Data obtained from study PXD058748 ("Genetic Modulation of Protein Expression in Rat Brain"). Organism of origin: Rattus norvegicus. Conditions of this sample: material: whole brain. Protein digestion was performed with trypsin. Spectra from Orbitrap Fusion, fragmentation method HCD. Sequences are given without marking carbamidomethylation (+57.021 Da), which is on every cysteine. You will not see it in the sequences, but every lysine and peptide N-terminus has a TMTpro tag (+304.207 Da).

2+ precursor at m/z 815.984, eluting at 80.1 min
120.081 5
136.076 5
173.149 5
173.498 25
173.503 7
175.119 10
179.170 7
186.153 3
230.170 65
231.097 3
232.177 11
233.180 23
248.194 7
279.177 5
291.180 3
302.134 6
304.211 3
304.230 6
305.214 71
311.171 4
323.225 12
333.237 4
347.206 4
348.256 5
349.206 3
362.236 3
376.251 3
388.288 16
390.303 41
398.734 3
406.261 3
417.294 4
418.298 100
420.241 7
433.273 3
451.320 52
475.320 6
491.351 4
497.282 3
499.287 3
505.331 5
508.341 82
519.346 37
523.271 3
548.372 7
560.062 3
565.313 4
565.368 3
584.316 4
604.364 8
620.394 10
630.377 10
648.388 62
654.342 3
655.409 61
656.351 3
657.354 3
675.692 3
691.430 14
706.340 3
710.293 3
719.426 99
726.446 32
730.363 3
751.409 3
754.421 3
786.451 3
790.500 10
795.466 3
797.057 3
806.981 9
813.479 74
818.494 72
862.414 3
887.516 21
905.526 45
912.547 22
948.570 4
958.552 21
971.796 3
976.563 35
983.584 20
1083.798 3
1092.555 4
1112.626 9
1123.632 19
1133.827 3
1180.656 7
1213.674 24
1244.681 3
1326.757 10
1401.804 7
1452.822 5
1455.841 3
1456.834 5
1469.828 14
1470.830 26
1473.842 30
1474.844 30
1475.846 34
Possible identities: {"LTEAVSAFGK": "high"}
Modified residues: only the fixed ones
Chemical formula: C62[13C]14H125N13[15N]4O21
Calculated mass: 1629.9587 Da
Matched intensity: 68%
Bond coverage: 9 of 9
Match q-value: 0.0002
Protein: Protein bassoon (Bsn, O88778)
Location: 3923-3932
Order not shown by the fragments: none
What each peak is: {"imm. F": 120.081, "int(TE)": 231.097, "int(TEA)": 302.134, "tag ion": 305.214, "a_1+": 390.303, "y_5-NH3++": 398.734, "b_1+": 418.298, "y_1+": 451.320, "a_2+": 491.351, "y_2+": 508.341, "b_2+": 519.346, "a_3+": 620.394, "b_3-H2O+": 630.377, "b_3+": 648.388, "y_3+": 655.409, "a_4+": 691.430, "b_4+": 719.426, "y_4+": 726.446, "a_5+": 790.500, "y_5-H2O+": 795.466, "precursor-H2O++": 806.981, "y_5+": 813.479, "b_5+": 818.494, "b_6-H2O+": 887.516, "b_6+": 905.526, "y_6+": 912.547, "a_7+": 948.570, "b_7-H2O+": 958.552, "b_7+": 976.563, "y_7+": 983.584, "y_8+": 1112.626, "b_8+": 1123.632, "b_9+": 1180.656, "y_9+": 1213.674}